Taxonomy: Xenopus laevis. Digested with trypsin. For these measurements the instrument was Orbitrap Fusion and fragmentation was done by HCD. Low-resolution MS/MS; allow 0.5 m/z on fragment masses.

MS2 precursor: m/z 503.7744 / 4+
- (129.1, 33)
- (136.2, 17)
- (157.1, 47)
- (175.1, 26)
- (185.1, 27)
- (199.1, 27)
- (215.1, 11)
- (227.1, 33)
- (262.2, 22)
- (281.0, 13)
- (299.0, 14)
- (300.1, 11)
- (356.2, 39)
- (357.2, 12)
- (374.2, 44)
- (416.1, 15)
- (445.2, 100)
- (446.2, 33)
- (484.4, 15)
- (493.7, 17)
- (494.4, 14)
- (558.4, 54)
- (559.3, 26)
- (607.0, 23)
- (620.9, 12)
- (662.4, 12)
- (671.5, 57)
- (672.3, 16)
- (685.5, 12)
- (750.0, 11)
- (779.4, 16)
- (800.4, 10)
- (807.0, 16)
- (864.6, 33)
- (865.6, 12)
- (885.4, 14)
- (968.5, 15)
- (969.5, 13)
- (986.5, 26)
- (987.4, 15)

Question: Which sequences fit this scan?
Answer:
1) DKGRDTVLTPEELLAAQR (0.99)

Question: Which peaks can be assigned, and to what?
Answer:
- 175.1: y1
- 374.2: y3
- 445.2: y4
- 558.4: y5
- 671.5: y6
- 800.4: y7
- 620.9: y11++
- 986.5: b9
- 493.7: b9++
- 607.0: b11++
- 157.1: y1-H2O
- 227.1: b2-NH3
- 662.4: b12-H2O++
- 885.4: b8 or y16++
- 446.2: y4 M+1
- 559.3: y5 M+1
- 672.3: y6 M+1
- 987.4: b9 M+1

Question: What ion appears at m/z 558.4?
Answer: What appears at m/z 558.4 is y5, namely the last 5 residues (LAAQR), charge 1+.

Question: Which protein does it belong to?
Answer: Arginine--tRNA ligase, cytoplasmic (rars1.S, A0A1L8GVE9), residues 479 to 496; number of other genes with the same peptide: 1.